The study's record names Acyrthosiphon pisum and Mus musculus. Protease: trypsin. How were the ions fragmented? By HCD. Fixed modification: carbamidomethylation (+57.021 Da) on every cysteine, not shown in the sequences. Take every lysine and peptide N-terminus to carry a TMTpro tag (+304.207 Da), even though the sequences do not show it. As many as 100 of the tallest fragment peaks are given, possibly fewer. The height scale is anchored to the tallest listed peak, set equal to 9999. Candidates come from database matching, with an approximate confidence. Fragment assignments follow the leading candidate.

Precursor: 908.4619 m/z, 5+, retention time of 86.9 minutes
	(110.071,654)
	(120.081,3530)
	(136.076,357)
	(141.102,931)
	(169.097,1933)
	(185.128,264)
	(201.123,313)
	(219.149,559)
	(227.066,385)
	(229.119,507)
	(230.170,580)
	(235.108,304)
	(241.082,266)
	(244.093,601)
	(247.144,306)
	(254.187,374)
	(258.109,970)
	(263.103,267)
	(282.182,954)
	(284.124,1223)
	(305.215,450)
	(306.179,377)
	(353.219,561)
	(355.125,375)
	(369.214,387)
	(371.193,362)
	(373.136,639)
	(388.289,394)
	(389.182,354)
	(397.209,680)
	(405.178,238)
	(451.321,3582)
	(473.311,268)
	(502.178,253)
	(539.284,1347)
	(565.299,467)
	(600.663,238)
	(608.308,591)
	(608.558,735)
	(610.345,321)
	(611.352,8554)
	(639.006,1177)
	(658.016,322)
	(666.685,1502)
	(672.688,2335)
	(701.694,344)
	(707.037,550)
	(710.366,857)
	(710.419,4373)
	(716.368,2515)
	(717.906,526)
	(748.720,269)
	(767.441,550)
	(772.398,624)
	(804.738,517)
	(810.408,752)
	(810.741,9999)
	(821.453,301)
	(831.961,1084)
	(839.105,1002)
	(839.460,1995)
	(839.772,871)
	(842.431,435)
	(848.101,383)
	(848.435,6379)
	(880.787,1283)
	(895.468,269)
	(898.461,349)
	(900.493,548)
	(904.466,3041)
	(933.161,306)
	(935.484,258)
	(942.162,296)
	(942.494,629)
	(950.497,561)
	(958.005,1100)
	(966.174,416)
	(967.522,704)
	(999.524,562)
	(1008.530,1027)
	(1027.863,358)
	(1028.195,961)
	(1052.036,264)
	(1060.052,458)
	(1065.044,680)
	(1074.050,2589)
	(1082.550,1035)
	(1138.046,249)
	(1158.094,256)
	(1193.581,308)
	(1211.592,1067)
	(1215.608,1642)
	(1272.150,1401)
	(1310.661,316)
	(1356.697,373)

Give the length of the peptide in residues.
32 amino acid residues.

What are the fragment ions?
451.32: y1 +K
611.35: y2 +C
306.18: y2 2+
710.42: y3 +V
839.46: y4 +E
967.52: y5 +Q
1082.55: y6 +D
1211.59: y7 +E
1310.66: y8 +V
473.31: b3 2+ +KAH
717.91: b7 2+
767.44: b8 2+ +V
831.96: b9 2+ +E
900.49: b10 2+ +H
600.66: b10 3+
958.01: b11 2+ +D
639.01: b11 3+
1008.53: b12 2+ +T
672.69: b12 3+
1074.05: b13 2+ +M
716.37: b13 3+
748.72: b14 3+ +P
1158.09: b15 2+ +A
772.40: b15 3+
1215.61: b16 2+ +D
810.74: b16 3+
1272.15: b17 2+ +L
848.44: b17 3+
880.79: b18 3+ +P
904.47: b19 3+ +A
942.16: b20 3+ +I
1027.86: b23 3+ +AAD
821.45: y4-H2O
950.50: y5-NH3
1193.58: y7-H2O
999.52: b12-H2O 2+
1065.04: b13-H2O 2+
141.10: PA-CO internal
169.10: PA internal
185.13: AI internal
201.12: LS internal
219.15: FV-CO internal
229.12: EV internal
235.11: DF-CO internal
244.09: DQ internal
247.14: FV internal
258.11: QE internal
263.10: DF internal
282.18: LPA internal
284.12: PAD internal
353.22: PAIA internal
355.13: EDQ-H2O internal
371.19: IAAD internal
373.14: EDQ internal
397.21: PADL internal
405.18: AADF internal
502.18: EDQE internal
539.28: PAIAAD internal
565.30: PADLPA internal
110.07: Imm-H
120.08: Imm-F
305.22: intact tag
942.49: b20 3+ M+1
1028.20: b23 3+ M+1

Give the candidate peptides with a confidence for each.
KAHCLSEVEHDTMPADLPAIAADFVEDQEVCK [very strong]

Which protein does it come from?
Albumin (Alb, P07724, Mus musculus), residues 310 to 341.

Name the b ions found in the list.
b3, b7, b8, b9, b10, b11, b12, b13, b14, b15, b16, b17, b18, b19, b20 and b23.

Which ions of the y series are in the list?
y1, y2, y3, y4, y5, y6, y7 and y8.

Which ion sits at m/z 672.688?
The peak at m/z 672.688 is b12 3+: the first 12 residues (KAHCLSEVEHDT), charge 3+.